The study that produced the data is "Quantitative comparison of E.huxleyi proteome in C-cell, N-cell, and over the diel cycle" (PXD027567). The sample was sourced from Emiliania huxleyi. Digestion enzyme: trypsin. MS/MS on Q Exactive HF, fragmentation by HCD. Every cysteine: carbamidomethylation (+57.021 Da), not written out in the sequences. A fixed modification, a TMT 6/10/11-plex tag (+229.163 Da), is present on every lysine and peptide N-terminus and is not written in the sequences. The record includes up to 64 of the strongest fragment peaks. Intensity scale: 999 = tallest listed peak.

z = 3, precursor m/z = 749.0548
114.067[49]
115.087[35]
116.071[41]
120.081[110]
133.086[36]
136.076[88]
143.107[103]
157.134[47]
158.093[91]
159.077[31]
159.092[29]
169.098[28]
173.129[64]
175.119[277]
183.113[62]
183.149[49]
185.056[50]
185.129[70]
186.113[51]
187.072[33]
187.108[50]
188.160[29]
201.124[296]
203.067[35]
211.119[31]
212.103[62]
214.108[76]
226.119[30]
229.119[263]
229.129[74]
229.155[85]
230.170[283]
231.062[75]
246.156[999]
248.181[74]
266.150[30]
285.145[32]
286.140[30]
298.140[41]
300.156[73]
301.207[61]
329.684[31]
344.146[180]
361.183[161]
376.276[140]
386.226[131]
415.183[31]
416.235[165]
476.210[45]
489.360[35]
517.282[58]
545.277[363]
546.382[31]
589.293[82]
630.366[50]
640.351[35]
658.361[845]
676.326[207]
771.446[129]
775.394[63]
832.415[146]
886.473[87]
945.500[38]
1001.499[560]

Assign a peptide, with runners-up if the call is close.
ADELLDDLADLGVSLDDAR - 0.99

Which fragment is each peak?
175.12 y(1), 246.16 y(2), 361.18 y(3), 476.21 y(4), 589.29 y(5), 676.33 y(6), 775.39 y(7), 832.42 y(8), 945.50 y(9), 301.21 b(1), 416.24 b(2), 545.28 b(3), 658.36 b(4), 771.45 b(5), 886.47 b(6), 1001.50 b(7), 158.09 y(1)-NH3, 229.13 y(2)-NH3, 640.35 b(4)-H2O, 517.28 a(3), 630.37 a(4), 157.13 int. LA-CO, 159.08 int. AD-CO, 169.10 int. VS-H2O, 173.13 int. SL-CO, 183.11 int. SL-H2O, 185.13 int. LA, 187.07 int. AD, 187.11 int. VS, 201.12 int. SL, 203.07 int. DD-CO, 229.12 int. LD, 231.06 int. DD, 286.14 int. DLG, 300.16 int. DLA, 344.15 int. LDD, 415.18 int. DDLA, 230.17 intact tag

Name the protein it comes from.
UVR domain-containing protein (EHUX00137_LOCUS1879, A0A7S3RHE3), residues 83 to 101.

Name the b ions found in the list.
b1, b2, b3, b4, b5, b6 and b7.

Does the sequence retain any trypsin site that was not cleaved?
Count: 0.